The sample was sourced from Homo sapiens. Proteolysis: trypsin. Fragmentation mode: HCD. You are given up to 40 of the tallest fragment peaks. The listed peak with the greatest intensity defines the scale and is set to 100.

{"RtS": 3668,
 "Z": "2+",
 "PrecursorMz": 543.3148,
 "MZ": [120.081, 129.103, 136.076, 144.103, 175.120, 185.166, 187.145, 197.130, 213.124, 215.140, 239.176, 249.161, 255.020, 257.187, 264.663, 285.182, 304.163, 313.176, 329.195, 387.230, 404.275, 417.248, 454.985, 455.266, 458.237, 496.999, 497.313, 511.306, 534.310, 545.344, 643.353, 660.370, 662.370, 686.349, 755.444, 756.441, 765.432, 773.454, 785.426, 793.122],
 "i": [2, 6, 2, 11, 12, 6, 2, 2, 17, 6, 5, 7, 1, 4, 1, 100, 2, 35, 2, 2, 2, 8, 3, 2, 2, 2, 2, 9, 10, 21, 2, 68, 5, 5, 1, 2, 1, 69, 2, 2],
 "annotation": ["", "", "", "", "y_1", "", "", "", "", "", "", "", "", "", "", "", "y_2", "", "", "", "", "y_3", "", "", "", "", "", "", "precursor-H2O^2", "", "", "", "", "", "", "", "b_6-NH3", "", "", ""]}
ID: RRLDQLER (65%); alternatively ERLRNIER (5%)